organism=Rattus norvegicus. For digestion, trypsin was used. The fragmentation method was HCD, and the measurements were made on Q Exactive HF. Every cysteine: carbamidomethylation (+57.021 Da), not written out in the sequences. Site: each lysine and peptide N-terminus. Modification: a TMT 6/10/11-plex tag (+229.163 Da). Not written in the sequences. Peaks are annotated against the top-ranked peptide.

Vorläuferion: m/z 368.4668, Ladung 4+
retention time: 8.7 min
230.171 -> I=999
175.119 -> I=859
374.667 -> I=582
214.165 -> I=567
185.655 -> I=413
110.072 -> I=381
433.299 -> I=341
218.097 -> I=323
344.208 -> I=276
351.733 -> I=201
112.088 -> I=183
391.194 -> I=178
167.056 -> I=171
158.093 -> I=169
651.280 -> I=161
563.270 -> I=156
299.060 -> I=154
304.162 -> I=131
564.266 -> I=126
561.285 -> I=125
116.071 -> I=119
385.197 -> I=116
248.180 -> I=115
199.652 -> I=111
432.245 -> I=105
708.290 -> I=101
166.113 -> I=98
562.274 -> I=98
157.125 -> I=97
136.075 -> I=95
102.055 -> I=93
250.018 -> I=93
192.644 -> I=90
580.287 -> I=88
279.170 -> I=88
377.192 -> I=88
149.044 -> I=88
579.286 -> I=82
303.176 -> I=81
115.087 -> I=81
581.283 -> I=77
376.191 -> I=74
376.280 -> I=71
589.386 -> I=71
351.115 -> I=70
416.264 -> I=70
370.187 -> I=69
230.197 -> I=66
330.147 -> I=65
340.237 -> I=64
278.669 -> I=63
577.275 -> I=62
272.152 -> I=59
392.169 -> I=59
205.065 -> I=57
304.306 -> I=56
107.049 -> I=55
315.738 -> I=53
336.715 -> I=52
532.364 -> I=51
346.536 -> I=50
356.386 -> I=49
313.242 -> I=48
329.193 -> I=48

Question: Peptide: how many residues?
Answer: 8 residues.

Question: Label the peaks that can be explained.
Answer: y1 = 175.119; y2(2+) = 166.113; y4(2+) = 272.152; y6(2+) = 385.197; b2(2+) = 351.733; y1-NH3 = 158.093; y6-H2O(2+) = 376.191; imm(E) = 102.055; imm(R-NH3) = 112.088; intact tag = 230.171

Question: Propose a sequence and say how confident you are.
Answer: KDPEPDRR [probable, 95%]

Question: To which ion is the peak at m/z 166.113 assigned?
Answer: The m/z 166.113 peak is y2(2+), meaning the last 2 residues (RR), charge 2+.

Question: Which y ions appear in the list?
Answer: y1, y2, y4 and y6.

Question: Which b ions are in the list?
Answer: b2.

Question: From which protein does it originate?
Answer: Zinc finger protein 316 (Zfp316, A6K1L8), residues 584 to 591 (other genes whose proteins hold it: 1).